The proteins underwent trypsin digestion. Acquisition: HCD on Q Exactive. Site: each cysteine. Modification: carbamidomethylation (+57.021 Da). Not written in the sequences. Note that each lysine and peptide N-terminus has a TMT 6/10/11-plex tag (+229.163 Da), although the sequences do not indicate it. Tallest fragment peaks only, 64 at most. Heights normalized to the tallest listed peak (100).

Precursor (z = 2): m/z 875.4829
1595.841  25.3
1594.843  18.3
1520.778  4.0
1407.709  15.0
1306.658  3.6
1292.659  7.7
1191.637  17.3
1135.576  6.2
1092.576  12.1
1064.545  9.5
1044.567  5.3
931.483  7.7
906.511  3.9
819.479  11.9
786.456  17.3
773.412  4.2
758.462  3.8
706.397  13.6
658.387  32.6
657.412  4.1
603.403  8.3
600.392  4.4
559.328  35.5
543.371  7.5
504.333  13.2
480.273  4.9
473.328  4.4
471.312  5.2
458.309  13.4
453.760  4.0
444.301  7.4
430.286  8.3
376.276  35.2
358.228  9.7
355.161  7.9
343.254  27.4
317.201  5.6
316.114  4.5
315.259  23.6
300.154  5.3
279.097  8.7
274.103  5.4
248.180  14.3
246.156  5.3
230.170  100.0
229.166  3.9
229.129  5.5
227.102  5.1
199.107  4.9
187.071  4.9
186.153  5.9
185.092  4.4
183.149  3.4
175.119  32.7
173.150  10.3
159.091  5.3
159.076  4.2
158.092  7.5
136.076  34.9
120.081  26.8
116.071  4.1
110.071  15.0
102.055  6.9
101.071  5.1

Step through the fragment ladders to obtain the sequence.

Precursor neutral mass is 1748.951 Da (m/z 875.4829, charge state 2+).

y series, read from the C-terminus, beginning at water plus a proton (19.018):
y1 175.119: +156.101 = R
y2 246.156: +71.037 = A
y4 458.309: +212.153 = maybe L/I + V; order not shown
y6 658.387: +200.078 = maybe A + E; order not shown
y7 773.412: +115.025 = D
y9 931.483: +158.071 = maybe A + S, or G + T; order not shown
y10 1044.567: +113.084 = L/I
y11 1191.637: +147.070 = F
y12 1306.658: +115.021 = D
y13 1407.709: +101.051 = T
What remains between the final y ion and the whole peptide (MH+)? 342.25 = L/I with the terminal +229.16

Start at 1.007 (a proton) and follow the b series from the N-terminus:
b1 343.254: +342.247 = L/I with the terminal +229.16
b2 444.301: +101.047 = T
b3 559.328: +115.027 = D
b4 706.397: +147.069 = F
b5 819.479: +113.082 = L/I
b6 906.511: +87.032 = S
b? 1092.576: +186.065 = maybe W, or A + D, or E + G; order not shown
b? 1292.659: +200.083 = maybe A + E; order not shown

Joining the ladders at b 906.511 and y 773.412: 71.04 = A

Combined: LTDFLSAD<gap 200.083><gap 212.153>AR. These steps give only the mass of each gap. Read L as L or I.

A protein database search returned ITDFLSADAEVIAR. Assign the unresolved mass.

200.083 Da is AE, whose residues add up to 200.080.
212.153 Da is VI, whose residues add up to 212.152.
The whole peptide comes to 1748.951 Da, against 1748.951 measured.

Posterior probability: 99%
Peak annotations: 102.055 (Imm-E), 120.081 (Imm-F), 158.092 (y1-NH3), 159.076 (int(SA)), 175.119 (y1), 187.071 (int(AD)), 229.129 (y2-NH3), 230.170 (tag ion), 246.156 (y2), 274.103 (int(SAD)), 300.154 (int(AEV)), 315.259 (a1), 316.114 (int(DAE)), 343.254 (b1), 444.301 (b2), 458.309 (y4), 559.328 (b3), 658.387 (y6), 706.397 (b4), 773.412 (y7), 819.479 (b5), 906.511 (b6), 931.483 (y9), 1044.567 (y10), 1092.576 (b8), 1191.637 (y11), 1292.659 (b10), 1306.658 (y12), 1407.709 (y13)